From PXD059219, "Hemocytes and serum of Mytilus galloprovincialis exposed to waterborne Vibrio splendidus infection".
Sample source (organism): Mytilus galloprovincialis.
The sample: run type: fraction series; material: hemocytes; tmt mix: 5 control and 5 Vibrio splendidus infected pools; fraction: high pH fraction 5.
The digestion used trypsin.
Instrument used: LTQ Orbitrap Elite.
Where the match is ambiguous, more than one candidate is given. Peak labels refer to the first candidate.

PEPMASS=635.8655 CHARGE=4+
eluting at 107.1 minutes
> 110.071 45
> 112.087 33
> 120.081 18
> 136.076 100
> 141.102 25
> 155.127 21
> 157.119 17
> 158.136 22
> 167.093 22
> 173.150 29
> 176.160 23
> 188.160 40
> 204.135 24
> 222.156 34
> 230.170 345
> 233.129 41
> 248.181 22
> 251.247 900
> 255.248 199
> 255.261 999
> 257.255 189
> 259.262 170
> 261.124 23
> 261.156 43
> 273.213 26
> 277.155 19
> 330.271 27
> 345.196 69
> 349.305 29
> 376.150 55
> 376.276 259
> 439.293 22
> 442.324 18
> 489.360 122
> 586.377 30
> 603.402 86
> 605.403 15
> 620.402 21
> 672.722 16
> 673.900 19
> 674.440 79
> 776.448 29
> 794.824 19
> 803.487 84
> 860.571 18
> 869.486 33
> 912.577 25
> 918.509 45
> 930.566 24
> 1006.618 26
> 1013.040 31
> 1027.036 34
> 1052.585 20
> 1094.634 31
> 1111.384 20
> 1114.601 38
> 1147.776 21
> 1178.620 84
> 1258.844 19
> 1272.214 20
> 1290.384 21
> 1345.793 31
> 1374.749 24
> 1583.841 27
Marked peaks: {"y1 +K(tmt)": 376.276, "y2 +L": 489.360, "y3 +N": 603.402, "y4 +A": 674.440, "y5 +E": 803.487, "y6 +D": 918.509, "y8 +PY": 1178.620, "b1 +(tmt)-D": 345.196, "b4 +K(tmt)VE": 930.566, "b10++": 869.486, "y3-NH3": 586.377, "b7-NH3": 1345.793, "int PYD": 376.150, "imm(R-NH3)": 112.087, "imm(Y)": 136.076, "intact tag": 230.170}
Top candidate: (tmt)-DK(tmt)VEYLRPYDEANLK(tmt), secure, 99%
Modified residues: a TMT 6/10/11-plex tag on the N-terminus, a TMT 6/10/11-plex tag on K2 and a TMT 6/10/11-plex tag on K15 | Monoisotopic mass: 2539.4255 Da | Error: +2.9 ppm | Share of listed intensity explained: 30% | Source protein: Proteasome subunit beta (MGAL_10B066744, A0A8B6G181) | Position in protein: 220-234 | Residues the ladder does not order: K2-E4, Y5-R7, P8-Y9